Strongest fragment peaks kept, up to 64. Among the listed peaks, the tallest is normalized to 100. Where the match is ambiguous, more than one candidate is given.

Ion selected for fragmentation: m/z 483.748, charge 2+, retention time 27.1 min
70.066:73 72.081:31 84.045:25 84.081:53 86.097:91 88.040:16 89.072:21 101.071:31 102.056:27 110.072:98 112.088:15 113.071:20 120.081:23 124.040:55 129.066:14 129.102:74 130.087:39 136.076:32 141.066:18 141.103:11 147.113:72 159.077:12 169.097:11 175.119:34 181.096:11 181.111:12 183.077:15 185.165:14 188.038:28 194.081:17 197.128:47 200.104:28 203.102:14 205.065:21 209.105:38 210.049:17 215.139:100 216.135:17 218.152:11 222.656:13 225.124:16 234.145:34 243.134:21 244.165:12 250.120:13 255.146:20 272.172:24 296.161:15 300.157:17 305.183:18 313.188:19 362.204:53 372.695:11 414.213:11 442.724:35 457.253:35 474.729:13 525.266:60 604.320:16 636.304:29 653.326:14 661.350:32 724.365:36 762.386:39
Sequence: ELAQYGASK
Probability correct: 99%
Modified residues: none
Share of listed intensity explained: 46%
Source protein: long-chain-fatty-acid--CoA ligase (acs-17, A0A4V0ING4)
Protein positions: 665-673
Species: Caenorhabditis elegans
Observed mass: 965.481 Da
Peak annotations:
  215.139 a(2)
  86.097 immonium L/I
  129.102 y(1)-H2O
  147.113 y(1)
  525.266 y(5)
  362.204 y(4)
  84.081 immonium K-NH3
  130.087 y(1)-NH3
  724.365 y(7)
  234.145 y(2)
  136.076 immonium Y
  101.071 immonium Q
  636.304 y(6)-NH3
  102.056 a(1)
  84.045 immonium E-H2O
  243.134 b(2)
  313.188 internal LAQ
  305.183 y(3)
  216.135 y(2)-H2O
  225.124 b(2)-H2O
  296.161 b(3)-H2O
  653.326 y(6)

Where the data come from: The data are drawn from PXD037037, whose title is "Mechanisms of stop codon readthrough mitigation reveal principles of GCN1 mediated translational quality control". The study's record names Caenorhabditis elegans and Homo sapiens. The digesting enzyme was trypsin. The instrument in this experiment was Q Exactive HF; ions were fragmented by HCD.